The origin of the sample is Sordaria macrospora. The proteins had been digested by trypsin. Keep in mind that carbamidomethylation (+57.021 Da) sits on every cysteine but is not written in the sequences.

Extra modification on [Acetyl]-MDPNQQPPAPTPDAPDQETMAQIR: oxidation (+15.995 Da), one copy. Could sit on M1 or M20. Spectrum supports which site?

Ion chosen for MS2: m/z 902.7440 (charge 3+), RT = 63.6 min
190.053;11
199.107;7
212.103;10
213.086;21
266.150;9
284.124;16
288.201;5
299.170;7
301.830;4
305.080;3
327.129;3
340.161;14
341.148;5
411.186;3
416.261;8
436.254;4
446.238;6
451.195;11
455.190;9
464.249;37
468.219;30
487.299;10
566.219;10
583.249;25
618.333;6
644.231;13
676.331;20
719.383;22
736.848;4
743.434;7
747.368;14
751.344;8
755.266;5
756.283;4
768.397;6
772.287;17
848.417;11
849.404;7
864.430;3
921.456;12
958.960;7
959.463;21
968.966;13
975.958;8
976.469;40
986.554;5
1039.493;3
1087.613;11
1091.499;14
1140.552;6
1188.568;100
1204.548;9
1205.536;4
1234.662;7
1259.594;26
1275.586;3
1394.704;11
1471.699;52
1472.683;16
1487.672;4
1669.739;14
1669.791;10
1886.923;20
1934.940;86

The evidence from y10 at 1188.568, y13 at 1471.699 and y18 at 1934.940 fits M1 and not M20. Position of the modification: M1. Written out: [Acetyl]-M[Oxidation]DPNQQPPAPTPDAPDQETMAQIR.

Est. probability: 99%
Assigned peaks: b1 = 190.053, PT internal = 199.107, PN internal = 212.103, DP internal = 213.086, PPA internal = 266.150, PDA internal = 284.124, y2 = 288.201, b2 = 305.080, DPN internal = 327.129, PNQ internal = 340.161, PTPD internal = 411.186, y3 = 416.261, DPNQ internal = 455.190, PPAPT internal = 464.249, PNQQ internal = 468.219, y4 = 487.299, y5 = 618.333, b5 = 644.231, y6 = 719.383, b6-NH3 = 755.266, b6 = 772.287, y7 = 848.417, y18-H2O(2+) = 958.960, y8-NH3 = 959.463, y8 = 976.469, y9 = 1091.499, y10 = 1188.568, y11 = 1259.594, y13 = 1471.699, y15 = 1669.791, y18 = 1934.940
Likely also present: IANICFTGSVAGGLAVQK (2+, m/z 903.48): b3 = 299.170, y8 = 743.434, y11 = 986.554, y14 = 1394.704